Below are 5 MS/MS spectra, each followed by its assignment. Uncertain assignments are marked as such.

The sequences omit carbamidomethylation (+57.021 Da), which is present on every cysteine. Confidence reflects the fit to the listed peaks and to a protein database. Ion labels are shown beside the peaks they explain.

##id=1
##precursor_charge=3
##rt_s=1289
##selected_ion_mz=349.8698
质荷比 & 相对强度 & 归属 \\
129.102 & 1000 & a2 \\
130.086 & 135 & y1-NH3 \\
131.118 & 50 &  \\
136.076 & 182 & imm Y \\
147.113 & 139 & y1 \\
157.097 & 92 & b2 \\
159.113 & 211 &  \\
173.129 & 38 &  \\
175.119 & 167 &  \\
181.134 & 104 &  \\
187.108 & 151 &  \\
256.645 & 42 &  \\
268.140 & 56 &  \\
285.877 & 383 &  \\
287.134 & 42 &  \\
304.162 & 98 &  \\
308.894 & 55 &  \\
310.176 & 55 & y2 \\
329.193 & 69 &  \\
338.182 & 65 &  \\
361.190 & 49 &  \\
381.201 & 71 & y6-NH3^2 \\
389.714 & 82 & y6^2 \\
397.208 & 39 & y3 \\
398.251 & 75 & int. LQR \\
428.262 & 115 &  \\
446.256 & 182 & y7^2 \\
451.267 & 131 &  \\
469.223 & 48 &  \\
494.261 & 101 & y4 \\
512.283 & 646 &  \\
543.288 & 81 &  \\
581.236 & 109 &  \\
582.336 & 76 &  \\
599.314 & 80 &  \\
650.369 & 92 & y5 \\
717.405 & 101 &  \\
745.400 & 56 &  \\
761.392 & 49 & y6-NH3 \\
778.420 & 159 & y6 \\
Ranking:
- GVLQRPSYK 99%
Molecular formula: C47H78N14O13 | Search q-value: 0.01

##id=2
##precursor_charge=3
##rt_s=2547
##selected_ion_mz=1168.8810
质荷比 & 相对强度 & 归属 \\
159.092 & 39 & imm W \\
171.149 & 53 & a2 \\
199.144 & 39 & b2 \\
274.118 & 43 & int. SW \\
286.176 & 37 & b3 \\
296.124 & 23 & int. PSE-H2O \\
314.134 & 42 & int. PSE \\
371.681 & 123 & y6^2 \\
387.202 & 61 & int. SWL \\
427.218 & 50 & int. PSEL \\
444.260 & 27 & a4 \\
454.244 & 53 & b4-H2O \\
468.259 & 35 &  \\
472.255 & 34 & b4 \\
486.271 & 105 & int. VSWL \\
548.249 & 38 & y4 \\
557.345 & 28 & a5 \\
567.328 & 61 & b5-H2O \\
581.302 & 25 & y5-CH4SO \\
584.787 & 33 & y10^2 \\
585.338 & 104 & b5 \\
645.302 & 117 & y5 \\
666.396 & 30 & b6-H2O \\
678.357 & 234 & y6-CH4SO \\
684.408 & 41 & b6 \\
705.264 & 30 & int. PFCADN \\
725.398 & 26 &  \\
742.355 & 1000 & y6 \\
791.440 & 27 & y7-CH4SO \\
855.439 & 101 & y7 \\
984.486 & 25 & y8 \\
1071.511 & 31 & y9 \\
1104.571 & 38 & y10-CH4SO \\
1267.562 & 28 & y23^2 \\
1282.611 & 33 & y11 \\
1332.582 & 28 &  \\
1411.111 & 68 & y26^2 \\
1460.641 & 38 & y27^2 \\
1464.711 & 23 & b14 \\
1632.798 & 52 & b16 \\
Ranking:
- VVSWLVSAEGSHPDPAPFCADNPSELPPPM[Oxidation]ER 98%
Molecular formula: C154H230N40O50S2 | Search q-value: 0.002

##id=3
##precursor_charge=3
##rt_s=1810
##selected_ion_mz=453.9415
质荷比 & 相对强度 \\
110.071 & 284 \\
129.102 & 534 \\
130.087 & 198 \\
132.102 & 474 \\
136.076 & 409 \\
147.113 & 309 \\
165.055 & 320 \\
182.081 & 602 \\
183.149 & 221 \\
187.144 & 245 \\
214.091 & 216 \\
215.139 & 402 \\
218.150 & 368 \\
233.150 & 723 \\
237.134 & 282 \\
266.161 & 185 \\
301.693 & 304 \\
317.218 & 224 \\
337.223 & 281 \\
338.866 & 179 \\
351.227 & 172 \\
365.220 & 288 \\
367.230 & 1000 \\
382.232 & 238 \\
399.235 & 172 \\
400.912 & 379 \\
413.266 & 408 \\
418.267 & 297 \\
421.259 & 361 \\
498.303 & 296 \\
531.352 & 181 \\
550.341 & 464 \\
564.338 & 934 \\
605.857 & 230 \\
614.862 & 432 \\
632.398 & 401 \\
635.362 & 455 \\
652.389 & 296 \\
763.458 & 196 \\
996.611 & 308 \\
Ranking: unknown

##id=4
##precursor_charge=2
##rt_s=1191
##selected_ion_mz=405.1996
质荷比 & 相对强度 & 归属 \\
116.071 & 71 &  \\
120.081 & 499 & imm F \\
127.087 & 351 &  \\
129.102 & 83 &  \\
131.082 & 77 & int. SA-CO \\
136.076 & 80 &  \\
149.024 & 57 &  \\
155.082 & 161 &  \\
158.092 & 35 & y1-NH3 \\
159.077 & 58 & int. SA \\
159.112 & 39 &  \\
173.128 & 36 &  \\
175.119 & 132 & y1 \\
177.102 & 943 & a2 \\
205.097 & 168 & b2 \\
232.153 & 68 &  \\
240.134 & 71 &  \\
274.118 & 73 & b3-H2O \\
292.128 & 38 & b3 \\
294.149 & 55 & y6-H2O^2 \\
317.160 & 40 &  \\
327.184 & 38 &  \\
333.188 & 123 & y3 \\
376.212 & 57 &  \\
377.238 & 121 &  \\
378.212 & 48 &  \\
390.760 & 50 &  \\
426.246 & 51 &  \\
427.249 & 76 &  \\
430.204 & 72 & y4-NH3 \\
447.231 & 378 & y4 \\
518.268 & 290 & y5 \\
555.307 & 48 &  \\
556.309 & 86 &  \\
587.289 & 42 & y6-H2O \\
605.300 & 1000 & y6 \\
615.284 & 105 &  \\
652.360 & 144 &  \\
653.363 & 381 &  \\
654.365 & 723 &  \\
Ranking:
- GFSANSAR 90%
Molecular formula: C33H52N12O12 | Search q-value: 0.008

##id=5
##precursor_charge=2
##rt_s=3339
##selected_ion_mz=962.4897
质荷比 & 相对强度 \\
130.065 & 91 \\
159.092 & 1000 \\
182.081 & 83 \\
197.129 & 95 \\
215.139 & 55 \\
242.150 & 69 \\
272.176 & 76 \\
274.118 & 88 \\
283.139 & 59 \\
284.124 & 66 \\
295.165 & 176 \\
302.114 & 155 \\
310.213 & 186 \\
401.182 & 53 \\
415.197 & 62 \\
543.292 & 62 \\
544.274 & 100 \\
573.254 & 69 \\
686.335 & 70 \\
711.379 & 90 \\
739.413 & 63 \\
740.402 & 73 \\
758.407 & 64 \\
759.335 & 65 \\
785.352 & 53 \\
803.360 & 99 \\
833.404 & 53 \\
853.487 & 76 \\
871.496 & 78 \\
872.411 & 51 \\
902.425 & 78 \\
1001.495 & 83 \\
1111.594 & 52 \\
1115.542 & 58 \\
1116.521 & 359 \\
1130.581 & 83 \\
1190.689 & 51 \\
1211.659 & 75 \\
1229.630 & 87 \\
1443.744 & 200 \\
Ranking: unknown

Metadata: Sample origin: Homo sapiens. Proteins were cut into peptides with trypsin. The spectra were recorded with HCD fragmentation.